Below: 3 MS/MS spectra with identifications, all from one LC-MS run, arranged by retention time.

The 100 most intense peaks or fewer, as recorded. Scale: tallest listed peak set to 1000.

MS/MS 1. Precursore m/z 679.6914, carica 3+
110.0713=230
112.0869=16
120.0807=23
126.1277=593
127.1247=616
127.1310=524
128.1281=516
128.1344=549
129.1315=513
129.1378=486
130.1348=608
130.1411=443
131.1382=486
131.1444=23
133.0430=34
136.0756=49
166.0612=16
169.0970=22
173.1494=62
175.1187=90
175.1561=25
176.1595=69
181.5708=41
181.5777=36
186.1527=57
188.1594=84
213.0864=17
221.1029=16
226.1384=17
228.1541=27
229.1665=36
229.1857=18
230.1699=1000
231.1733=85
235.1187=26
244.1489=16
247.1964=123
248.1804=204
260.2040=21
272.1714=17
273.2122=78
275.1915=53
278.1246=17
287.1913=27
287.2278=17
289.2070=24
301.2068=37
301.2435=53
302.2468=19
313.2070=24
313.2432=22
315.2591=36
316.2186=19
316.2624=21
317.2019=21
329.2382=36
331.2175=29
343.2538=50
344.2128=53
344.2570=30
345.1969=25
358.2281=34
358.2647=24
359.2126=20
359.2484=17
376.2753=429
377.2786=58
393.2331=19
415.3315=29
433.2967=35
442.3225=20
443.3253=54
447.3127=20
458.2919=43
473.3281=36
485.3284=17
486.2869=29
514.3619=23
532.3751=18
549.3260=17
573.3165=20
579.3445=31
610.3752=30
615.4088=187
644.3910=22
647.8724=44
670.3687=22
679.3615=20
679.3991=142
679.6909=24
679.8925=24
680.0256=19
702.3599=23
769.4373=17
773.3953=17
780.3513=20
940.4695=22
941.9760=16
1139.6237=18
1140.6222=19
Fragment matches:
376.2753: y1 +K[TMT6plex]
532.3751: y2 +R
301.2068: b1 +[TMT6plex]-A
358.2281: b2 +G
486.2869: b3 +Q
573.3165: b4 +S
702.3599: b5 +E
773.3953: b6 +A
358.2647: y1-18
359.2484: y1-17
514.3619: y2-18
644.3910: y3-17
273.2122: a1
458.2919: a3
679.6909: precursor^3+
112.0869: Imm-R-17
133.0430: Imm-C(cam)
230.1699: cleaved tag
126.1277: reporter ion
127.1247: reporter ion
127.1310: reporter ion
128.1281: reporter ion
128.1344: reporter ion
129.1315: reporter ion
129.1378: reporter ion
130.1348: reporter ion
130.1411: reporter ion
131.1382: reporter ion
131.1444: reporter ion
231.1733: cleaved tag 13C
377.2786: y1 13C
680.0256: precursor^3+ 13C
Shortlist:
#1 [TMT6plex]-AGQSEAGC[Carbamidomethyl]C[Carbamidomethyl]LLERK[TMT6plex]: almost certain

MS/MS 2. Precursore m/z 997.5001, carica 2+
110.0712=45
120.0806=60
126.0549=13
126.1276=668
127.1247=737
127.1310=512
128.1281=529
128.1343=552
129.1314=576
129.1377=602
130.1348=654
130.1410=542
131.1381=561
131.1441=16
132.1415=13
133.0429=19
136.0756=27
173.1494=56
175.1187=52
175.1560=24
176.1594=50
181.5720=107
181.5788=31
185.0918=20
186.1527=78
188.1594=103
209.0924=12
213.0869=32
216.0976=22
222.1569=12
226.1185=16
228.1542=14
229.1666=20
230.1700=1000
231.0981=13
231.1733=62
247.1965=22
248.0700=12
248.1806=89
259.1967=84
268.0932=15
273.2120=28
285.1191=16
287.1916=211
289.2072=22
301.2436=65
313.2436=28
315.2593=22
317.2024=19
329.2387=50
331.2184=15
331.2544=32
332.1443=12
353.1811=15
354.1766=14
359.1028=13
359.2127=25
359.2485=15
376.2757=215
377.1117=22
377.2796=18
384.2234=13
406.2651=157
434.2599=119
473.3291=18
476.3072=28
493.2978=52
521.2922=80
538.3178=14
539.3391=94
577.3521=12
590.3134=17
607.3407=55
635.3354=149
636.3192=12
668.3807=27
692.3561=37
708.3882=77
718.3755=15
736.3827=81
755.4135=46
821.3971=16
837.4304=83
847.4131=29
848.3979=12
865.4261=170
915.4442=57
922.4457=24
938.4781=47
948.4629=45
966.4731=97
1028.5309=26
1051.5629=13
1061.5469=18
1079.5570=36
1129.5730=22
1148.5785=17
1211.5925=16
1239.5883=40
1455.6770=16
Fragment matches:
376.2757: y1 +K[TMT6plex]
539.3391: y2 +Y
668.3807: y3 +E
755.4135: y4 +S
915.4442: y5 +C[Carbamidomethyl]
1028.5309: y6 +L
1129.5730: y7 +T
287.1916: b1 +[TMT6plex]-G
434.2599: b2 +F
521.2922: b3 +S
635.3354: b4 +N
736.3827: b5 +T
865.4261: b6 +E
966.4731: b7 +T
1079.5570: b8 +L
1239.5883: b9 +C[Carbamidomethyl]
359.2485: y1-17
718.3755: b5-18
847.4131: b6-18
848.3979: b6-17
948.4629: b7-18
1061.5469: b8-18
259.1967: a1
406.2651: a2
493.2978: a3
607.3407: a4
708.3882: a5
837.4304: a6
938.4781: a7
1051.5629: a8
1211.5925: a9
213.0869: int TE-18
216.0976: int NT
231.0981: int TE
248.0700: int C[Carbamidomethyl]S
332.1443: int TET
359.1028: int C[Carbamidomethyl]SE-18
377.1117: int C[Carbamidomethyl]SE
120.0806: Imm-F
133.0429: Imm-C(cam)
136.0756: Imm-Y
230.1700: cleaved tag
126.1276: reporter ion
127.1247: reporter ion
127.1310: reporter ion
128.1281: reporter ion
128.1343: reporter ion
129.1314: reporter ion
129.1377: reporter ion
130.1348: reporter ion
130.1410: reporter ion
131.1381: reporter ion
131.1441: reporter ion
132.1415: reporter ion 13C
231.1733: cleaved tag 13C
377.2796: y1 13C
Shortlist:
#1 [TMT6plex]-GFSNTETLC[Carbamidomethyl]SEYK[TMT6plex]: almost certain

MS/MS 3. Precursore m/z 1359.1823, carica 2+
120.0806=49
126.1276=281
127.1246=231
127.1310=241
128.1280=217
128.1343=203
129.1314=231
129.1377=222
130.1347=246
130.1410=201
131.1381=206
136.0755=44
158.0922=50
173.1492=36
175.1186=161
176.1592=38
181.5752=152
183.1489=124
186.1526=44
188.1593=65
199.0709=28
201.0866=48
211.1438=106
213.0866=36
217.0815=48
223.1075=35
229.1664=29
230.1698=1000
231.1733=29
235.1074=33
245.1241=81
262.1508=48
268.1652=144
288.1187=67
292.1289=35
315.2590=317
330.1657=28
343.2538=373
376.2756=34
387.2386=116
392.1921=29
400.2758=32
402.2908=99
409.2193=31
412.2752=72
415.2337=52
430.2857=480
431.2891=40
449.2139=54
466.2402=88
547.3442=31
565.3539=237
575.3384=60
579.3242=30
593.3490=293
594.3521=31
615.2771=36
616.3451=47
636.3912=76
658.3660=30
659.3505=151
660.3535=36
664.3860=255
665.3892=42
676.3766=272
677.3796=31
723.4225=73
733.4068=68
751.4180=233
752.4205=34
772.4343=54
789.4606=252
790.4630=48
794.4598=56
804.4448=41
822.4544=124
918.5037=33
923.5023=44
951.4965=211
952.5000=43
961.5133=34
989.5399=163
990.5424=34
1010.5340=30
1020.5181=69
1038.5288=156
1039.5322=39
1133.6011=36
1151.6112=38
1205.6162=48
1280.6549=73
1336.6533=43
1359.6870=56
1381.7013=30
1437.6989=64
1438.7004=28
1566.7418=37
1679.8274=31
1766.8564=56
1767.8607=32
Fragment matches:
175.1186: y1 +R
262.1508: y2 +S
409.2193: y3 +F
466.2402: y4 +G
579.3242: y5 +L
676.3766: y6 +P
789.4606: y7 +L
918.5037: y8 +E
989.5399: y9 +A
1205.6162: y11 +SE
1336.6533: y12 +M
1437.6989: y13 +T
1566.7418: y14 +E
1679.8274: y15 +L
1766.8564: y16 +S
343.2538: b1 +[TMT6plex]-L
430.2857: b2 +S
593.3490: b3 +Y
664.3860: b4 +A
751.4180: b5 +S
822.4544: b6 +A
951.4965: b7 +E
1038.5288: b8 +S
1151.6112: b9 +L
1280.6549: b10 +E
1381.7013: b11 +T
158.0922: y1-17
245.1241: y2-17
392.1921: y3-17
449.2139: y4-17
658.3660: y6-18
659.3505: y6-17
772.4343: y7-17
412.2752: b2-18
575.3384: b3-18
733.4068: b5-18
804.4448: b6-18
1020.5181: b8-18
1133.6011: b9-18
315.2590: a1
402.2908: a2
565.3539: a3
636.3912: a4
723.4225: a5
794.4598: a6
923.5023: a7
1010.5340: a8
183.1489: int LP-28
199.0709: int ES-18
201.0866: int AE
211.1438: int LP
217.0815: int ES
235.1074: int YA
268.1652: int PLG
288.1187: int SAE
292.1289: int GFS
330.1657: int ESL
415.2337: int PLGF
120.0806: Imm-F
136.0755: Imm-Y
230.1698: cleaved tag
126.1276: reporter ion
127.1246: reporter ion
127.1310: reporter ion
128.1280: reporter ion
128.1343: reporter ion
129.1314: reporter ion
129.1377: reporter ion
130.1347: reporter ion
130.1410: reporter ion
131.1381: reporter ion
231.1733: cleaved tag 13C
431.2891: b2 13C
594.3521: b3 13C
660.3535: y6-17 13C
665.3892: b4 13C
677.3796: y6 13C
752.4205: b5 13C
790.4630: y7 13C
952.5000: b7 13C
990.5424: y9 13C
1039.5322: b8 13C
1438.7004: y13 13C
1767.8607: y16 13C
Shortlist:
#1 [TMT6plex]-LSYASAESLETMSEAELPLGFSR: almost certain

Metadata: The specimen is from Mus musculus. Experimental condition: strain: C57BL/6J background; material: hippocampus; time: postnatal day 20; extract: total proteome (phospho-enrichment flow-through), high-pH reversed-phase fraction; tmt mix: 5 control and 5 Ndr1/2 double knockout hippocampi; fraction: high-pH fraction 4. Enzymatic digestion was performed using trypsin. Fragmentation: HCD; instrument: Orbitrap Eclipse.